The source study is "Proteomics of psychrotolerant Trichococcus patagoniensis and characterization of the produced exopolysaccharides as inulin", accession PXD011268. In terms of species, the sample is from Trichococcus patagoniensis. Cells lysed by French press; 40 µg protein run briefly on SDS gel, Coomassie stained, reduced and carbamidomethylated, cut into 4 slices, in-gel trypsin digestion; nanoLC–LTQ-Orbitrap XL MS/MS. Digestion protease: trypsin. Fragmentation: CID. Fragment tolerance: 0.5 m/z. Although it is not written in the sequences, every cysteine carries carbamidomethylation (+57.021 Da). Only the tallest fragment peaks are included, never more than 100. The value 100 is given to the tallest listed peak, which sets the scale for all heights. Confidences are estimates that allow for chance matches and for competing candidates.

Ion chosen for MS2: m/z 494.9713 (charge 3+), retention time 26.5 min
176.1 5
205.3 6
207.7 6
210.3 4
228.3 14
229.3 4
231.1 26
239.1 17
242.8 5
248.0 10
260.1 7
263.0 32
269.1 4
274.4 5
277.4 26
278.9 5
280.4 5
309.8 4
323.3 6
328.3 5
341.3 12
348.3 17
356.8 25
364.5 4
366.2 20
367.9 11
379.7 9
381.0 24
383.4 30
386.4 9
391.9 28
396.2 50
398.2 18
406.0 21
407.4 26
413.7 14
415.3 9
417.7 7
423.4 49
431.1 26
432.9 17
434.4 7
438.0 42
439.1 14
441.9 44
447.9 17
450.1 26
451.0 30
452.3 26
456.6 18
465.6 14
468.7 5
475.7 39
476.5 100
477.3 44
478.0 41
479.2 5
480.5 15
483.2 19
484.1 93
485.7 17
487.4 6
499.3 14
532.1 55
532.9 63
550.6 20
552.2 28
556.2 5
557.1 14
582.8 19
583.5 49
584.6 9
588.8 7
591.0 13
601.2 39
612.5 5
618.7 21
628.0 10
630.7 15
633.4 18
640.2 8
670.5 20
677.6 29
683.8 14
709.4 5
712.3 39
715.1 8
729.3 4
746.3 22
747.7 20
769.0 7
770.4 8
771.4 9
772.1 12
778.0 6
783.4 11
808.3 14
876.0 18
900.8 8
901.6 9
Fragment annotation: 356.8 is b6 2+, 386.4 is y7 2+, 441.9 is b8 2+, 451.0 is y8 2+, 484.1 is b4, 487.4 is y4, 557.1 is y10 2+, 601.2 is y5, 712.3 is b6, 771.4 is y7
Top hit: DRVIVEGINIVKK (80%); alternatively another sequence or form (20%)